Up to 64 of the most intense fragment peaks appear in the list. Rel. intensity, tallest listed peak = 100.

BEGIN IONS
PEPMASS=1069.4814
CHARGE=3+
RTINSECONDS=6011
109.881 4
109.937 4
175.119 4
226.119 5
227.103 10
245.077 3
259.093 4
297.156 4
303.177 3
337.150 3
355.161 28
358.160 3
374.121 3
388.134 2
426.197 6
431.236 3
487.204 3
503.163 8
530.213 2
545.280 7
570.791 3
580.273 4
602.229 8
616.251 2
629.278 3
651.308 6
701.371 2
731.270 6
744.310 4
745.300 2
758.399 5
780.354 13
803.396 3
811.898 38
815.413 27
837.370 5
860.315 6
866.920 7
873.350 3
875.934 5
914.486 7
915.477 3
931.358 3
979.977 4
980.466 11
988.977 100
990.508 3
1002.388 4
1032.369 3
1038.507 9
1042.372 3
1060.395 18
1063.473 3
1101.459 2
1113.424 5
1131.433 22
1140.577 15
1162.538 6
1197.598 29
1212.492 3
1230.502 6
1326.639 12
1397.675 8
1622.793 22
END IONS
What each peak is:
* 175.119 = y1 +R
* 303.177 = y2 +Q
* 431.236 = y4 +GA
* 545.280 = y5 +N
* 701.371 = y7 +GV
* 758.399 = y8 +G
* 815.413 = y9 +G
* 914.486 = y10 +V
* 1140.577 = y12 +PE
* 570.791 = y12 2+
* 1197.598 = y13 +G
* 1326.639 = y14 +E
* 1397.675 = y15 +A
* 1622.793 = y17 +PQ
* 811.898 = y17 2+
* 875.934 = y18 2+ +Q
* 988.977 = y20 2+ +PE
* 1038.507 = y21 2+ +V
* 245.077 = b2 +DE
* 374.121 = b3 +E
* 503.163 = b4 +E
* 602.229 = b5 +V
* 731.270 = b6 +E
* 860.315 = b7 +E
* 1060.395 = b9 +EA
* 1131.433 = b10 +A
* 1230.502 = b11 +V
* 866.920 = y18-H2O 2+
* 979.977 = y20-H2O 2+
* 980.466 = y20-NH3 2+
* 1113.424 = b10-H2O
* 1212.492 = b11-H2O
* 1063.473 = precursor-H2O 3+
* 226.119 = int(QP)
* 227.103 = int(PE)
* 259.093 = int(EE)
* 297.156 = int(PQA)
* 337.150 = int(PEQ-H2O)
* 355.161 = int(PEQ)
* 358.160 = int(EEV)
* 388.134 = int(EEE)
* 426.197 = int(PQAE)
* 487.204 = int(EEEV)
* 580.273 = int(PEQPQ)
* 651.308 = int(PEQPQA)
Suggested sequence: DEEEVEEEAAVPEQPQAEGPEVGGGVNGAQR
Reliability: almost certain
Also possible: none found
Modifications: none
Formula: C131H204N38O56
Monoisotopic mass: 3205.4283 Da
Error: -1.9 ppm
Explained intensity: 87%
Backbone bonds with an ion: 23 of 30
Precursor neutral mass: 3205.422 Da

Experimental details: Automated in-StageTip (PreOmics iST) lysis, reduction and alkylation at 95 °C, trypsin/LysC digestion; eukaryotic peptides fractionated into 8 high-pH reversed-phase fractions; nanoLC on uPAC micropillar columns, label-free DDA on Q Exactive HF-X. Recorded for this sample: organism: Gallus gallus; fraction: high-pH fraction 7. The sample was digested using trypsin. Frag. method: HCD.